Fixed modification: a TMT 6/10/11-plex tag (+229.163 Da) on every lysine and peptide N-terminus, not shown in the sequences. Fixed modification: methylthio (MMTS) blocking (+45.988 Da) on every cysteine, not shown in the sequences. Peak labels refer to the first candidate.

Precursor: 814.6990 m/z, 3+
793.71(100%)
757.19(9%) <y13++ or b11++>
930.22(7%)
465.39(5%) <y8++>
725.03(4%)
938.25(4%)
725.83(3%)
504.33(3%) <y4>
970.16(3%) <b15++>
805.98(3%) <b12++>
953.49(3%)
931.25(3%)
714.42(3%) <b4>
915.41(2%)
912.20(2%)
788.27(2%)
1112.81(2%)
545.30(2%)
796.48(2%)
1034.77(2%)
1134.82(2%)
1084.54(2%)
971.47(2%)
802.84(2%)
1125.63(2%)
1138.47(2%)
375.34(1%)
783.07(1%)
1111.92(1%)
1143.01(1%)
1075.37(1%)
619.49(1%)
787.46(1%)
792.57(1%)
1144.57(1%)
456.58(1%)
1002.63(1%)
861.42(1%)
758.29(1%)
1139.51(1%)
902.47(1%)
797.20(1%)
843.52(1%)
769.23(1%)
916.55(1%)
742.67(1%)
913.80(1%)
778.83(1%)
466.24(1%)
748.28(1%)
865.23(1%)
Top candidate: CSVCSEPIM[Oxidation]PEPGRDETVR [98%]
Modifications: oxidation on M9 | Elemental formula: C95[13C]4H165N26[15N]O34S5 | Mass error: +1.3 ppm | Explained intensity: 13% | Backbone bonds with an ion: 4 of 18 | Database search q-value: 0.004 | Measured neutral mass: 2441.075 Da | Residues the ladder does not order: C1-C4, S5-E11, G13-D15, E16-R19

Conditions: Sampled organism(s): Homo sapiens. Proteolytic enzyme: trypsin. Spectra from Orbitrap Fusion Lumos, fragmentation method CID. Fragments were measured at unit resolution, so match them within 0.5 m/z.